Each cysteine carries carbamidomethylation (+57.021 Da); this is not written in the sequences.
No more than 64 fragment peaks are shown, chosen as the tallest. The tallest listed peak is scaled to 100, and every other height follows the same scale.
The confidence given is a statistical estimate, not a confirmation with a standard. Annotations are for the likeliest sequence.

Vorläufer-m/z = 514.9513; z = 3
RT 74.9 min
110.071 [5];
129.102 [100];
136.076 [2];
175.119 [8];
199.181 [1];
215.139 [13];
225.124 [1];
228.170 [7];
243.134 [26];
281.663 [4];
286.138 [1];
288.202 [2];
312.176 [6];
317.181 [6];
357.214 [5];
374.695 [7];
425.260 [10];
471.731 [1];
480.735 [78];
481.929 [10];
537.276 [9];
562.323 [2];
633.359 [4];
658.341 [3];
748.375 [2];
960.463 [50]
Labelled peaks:
mz,ion
175.119,y1
312.176,y2
425.260,y3
562.323,y4
281.663,y4 2+
633.359,y5
317.181,y5 2+
748.375,y6
374.695,y6 2+
960.463,y8
480.735,y8 2+
537.276,y9 2+
658.341,y11 2+
481.929,y12 3+
228.170,b2
357.214,b3
471.731,y8-H2O 2+
215.139,internal EL-CO
225.124,internal EL-H2O
243.134,internal EL
110.071,imm. H
Sequences that fit:
1) VKELIPDDAHLHR 0.99
Modifications: none
Cleavages seen: 11 of 12
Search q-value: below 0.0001
Protein match: Urocanate hydratase (hutU, Q88CZ6)
Protein positions: 380-392
Taxon: Pseudomonas putida

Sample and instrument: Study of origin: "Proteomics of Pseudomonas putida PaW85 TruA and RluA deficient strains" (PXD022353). The sample was taken from Pseudomonas putida KT2440. The sample: strain: PaW85 (KT2440 isogenic); material: whole cells; genotype: truA deletion; medium: M9 glucose + casamino acids; time: mid-log phase. The protease used was trypsin. Instrument of acquisition: LTQ Orbitrap XL.